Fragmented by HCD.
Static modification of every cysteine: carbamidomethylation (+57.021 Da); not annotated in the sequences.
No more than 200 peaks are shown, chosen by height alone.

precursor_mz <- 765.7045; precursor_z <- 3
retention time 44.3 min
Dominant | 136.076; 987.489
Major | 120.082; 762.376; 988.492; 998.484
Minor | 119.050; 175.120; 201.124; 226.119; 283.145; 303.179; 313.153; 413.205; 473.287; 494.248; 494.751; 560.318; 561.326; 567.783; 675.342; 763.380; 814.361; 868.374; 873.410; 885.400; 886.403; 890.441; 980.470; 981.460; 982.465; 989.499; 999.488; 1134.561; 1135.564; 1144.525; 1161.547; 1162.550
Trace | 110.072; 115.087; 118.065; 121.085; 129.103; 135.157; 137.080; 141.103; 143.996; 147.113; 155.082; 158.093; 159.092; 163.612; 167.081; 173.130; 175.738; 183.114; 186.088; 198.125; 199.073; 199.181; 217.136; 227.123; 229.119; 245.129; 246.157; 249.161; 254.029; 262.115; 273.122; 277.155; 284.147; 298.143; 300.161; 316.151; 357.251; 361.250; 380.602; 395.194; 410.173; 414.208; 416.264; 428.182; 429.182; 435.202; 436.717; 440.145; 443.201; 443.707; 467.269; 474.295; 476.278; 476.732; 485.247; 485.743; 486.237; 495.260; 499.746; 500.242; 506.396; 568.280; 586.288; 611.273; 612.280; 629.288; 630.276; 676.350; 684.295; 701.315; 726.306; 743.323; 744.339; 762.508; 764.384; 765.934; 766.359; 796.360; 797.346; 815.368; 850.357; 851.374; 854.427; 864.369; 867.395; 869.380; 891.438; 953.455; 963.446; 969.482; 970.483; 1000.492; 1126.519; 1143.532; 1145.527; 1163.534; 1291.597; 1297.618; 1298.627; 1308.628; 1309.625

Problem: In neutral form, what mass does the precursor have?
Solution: 2294.092 Da, i.e. (m/z − 1.00728) × 3.

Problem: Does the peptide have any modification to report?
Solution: Nope.

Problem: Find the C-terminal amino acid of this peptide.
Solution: Arginine, symbol R.

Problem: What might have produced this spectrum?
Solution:
#1 PSLDSENAALYFPQSDSGLGAR (0.99)

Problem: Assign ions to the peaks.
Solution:
120.082,immonium F
121.085,immonium F iso1
136.076,immonium Y
137.080,immonium Y iso1
158.093,y1-NH3+
167.081,b2-H2O+
173.130,SL-CO internal
175.120,y1+
183.114,SL-H2O internal
186.088,NA internal
198.125,PQ-CO internal
201.124,SL internal
217.136,FP-CO internal
226.119,PQ internal
227.123,PQ internal iso1
229.119,LD internal
245.129,FP internal
246.157,y2+
249.161,LY-CO internal
277.155,LY internal
298.143,SLD-H2O internal
303.179,y3+
313.153,PQS internal
316.151,SLD internal
395.194,b4-H2O+
413.205,b4+
414.208,b4+ iso1
416.264,y4+
428.182,PQSD internal
429.182,PQSD internal iso1
436.717,y9-H2O++
473.287,y5+
474.295,y5+ iso1
485.247,y10-H2O++
494.248,y10++
494.751,y10++ iso1
495.260,ALYF internal
500.242,b5+
560.318,y6+
561.326,y6+ iso1
567.783,y11++
568.280,y11++ iso1
611.273,b6-H2O+
675.342,y7+
676.350,y7+ iso1
743.323,b7+
762.376,y8+
763.380,y8+ iso1
764.384,y8+ iso2
814.361,b8+
815.368,b8+ iso1
867.395,b9-H2O+
868.374,b9-NH3+
869.380,b9-NH3+ iso1
873.410,y9-NH3+
885.400,b9+
886.403,b9+ iso1
890.441,y9+
891.438,y9+ iso1
969.482,y10-H2O+
970.483,a10+
980.470,b10-H2O+
981.460,b10-NH3+
982.465,b10-NH3+ iso1
987.489,y10+
988.492,y10+ iso1
989.499,y10+ iso2
998.484,b10+
999.488,b10+ iso1
1000.492,b10+ iso2
1134.561,y11+
1135.564,y11+ iso1
1143.532,b11-H2O+
1144.525,b11-NH3+
1145.527,b11-NH3+ iso1
1161.547,b11+
1162.550,b11+ iso1
1291.597,b12-NH3+
1297.618,y12+
1298.627,y12+ iso1
1308.628,b12+

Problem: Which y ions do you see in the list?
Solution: y1, y2, y3, y4, y5, y6, y7, y8, y9, y10, y11 and y12.

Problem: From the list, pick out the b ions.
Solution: b4, b5, b7, b8, b9, b10, b11 and b12.

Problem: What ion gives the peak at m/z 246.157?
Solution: That's y2+ at m/z 246.157, in other words the last 2 residues (AR), charge 1+.